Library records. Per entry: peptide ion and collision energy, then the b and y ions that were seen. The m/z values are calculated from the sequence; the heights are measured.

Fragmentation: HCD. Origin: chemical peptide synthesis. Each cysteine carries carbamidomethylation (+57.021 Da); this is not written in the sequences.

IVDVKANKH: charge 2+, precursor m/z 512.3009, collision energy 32
156.077	100	y1
213.160	16	b2
328.187	20	b3
348.711	11	y6(2+)
398.215	4	y3
406.225	16	y7(2+)
427.255	3	b4
455.759	13	y8(2+)
469.252	10	y4
597.347	14	y5
626.387	5	b6
696.415	12	y6
740.430	3	b7
811.442	37	y7
868.525	10	b8
910.510	7	y8

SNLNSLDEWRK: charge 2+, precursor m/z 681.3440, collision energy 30
147.113	12	y1
202.082	100	b2
303.214	7	y2
315.166	28	b3
429.209	4	b4
467.243	3	y7(2+)
489.293	17	y3
516.241	4	b5
524.265	20	y8(2+)
580.807	40	y9(2+)
618.336	26	y4
629.325	9	b6
637.828	13	y10(2+)
733.363	40	y5
744.352	4	b7
846.447	31	y6
933.479	61	y7
1047.522	82	y8
1160.606	21	y9

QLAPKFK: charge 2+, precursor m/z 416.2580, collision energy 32
147.113	32	y1
242.150	9	b2
260.168	35	y4(2+)
294.181	60	y2
295.687	17	y5(2+)
313.187	6	b3
343.205	3	b6(2+)
422.276	20	y3
519.329	100	y4
590.366	58	y5
685.403	8	b6
703.450	8	y6